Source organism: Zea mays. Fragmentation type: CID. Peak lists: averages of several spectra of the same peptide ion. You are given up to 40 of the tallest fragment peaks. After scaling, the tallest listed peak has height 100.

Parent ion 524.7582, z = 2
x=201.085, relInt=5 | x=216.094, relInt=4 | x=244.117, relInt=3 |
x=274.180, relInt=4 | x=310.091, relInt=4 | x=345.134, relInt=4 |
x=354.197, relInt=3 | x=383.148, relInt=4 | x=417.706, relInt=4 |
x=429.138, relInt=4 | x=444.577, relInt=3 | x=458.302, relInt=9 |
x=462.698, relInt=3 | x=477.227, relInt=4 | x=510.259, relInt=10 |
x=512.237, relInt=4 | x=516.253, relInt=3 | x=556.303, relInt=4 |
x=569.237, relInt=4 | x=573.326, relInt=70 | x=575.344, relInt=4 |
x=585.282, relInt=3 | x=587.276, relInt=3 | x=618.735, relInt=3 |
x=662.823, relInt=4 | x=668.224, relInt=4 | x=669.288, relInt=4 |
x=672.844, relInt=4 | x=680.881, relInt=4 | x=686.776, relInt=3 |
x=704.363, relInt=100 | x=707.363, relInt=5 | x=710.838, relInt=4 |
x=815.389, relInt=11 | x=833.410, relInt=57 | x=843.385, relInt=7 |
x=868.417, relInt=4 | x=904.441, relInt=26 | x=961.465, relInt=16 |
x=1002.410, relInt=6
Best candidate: SGAEMDALVR (confidence 0.99)
Mods: none
Formula: C42H73N13O16S
Calculated mass: 1047.5019 Da
Share of listed intensity explained: 73%
Order not shown by the fragments: A7-L8, V9-R10
Peak labels: y6 704.363, y5 573.326, y7 833.410, y8 904.441, y9 961.465, y7-H2O 815.389, y4 458.302, internal-AE 201.085, b4 345.134, y2 274.180, b3 216.094, y5-NH3 556.303